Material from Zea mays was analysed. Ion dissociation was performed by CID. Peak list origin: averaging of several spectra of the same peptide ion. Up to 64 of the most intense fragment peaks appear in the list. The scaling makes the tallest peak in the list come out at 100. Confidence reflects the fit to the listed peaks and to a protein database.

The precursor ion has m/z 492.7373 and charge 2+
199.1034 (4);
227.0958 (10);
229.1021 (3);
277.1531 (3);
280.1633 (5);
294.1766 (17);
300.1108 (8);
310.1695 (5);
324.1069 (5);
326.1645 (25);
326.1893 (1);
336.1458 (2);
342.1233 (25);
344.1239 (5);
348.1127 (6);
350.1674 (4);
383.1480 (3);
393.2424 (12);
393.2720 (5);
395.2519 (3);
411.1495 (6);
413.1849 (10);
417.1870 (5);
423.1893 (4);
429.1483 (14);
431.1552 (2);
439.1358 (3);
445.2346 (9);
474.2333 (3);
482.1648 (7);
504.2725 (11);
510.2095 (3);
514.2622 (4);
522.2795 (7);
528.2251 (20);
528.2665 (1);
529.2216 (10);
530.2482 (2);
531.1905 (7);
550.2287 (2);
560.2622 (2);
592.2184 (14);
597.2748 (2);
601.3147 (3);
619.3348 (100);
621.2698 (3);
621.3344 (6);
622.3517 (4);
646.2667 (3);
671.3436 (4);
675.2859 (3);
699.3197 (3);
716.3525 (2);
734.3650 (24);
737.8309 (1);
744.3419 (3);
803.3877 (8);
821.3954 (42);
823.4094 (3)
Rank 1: YSDPEVFK
Estimated confidence: firm
PTMs: none
Monoisotopic mass: 983.4600 Da
Matched intensity: 66%
Cleavages seen: 6 of 7
Peaks accounted for: 619.3348 -> y5, 821.3954 -> y7, 342.1233 -> int DPE, 326.1645 -> int PEV, 734.3650 -> y6, 294.1766 -> y2, 592.2184 -> b5, 429.1483 -> int SDPE, 393.2424 -> y3, 504.2725 -> y4-18, 227.0958 -> int PE, 803.3877 -> y7-18, 300.1108 -> int SDP, 522.2795 -> y4, 348.1127 -> b3-18, 310.1695 -> y5^2, 199.1034 -> int PE-28, 601.3147 -> y5-18, 277.1531 -> y2-17, 716.3525 -> y6-18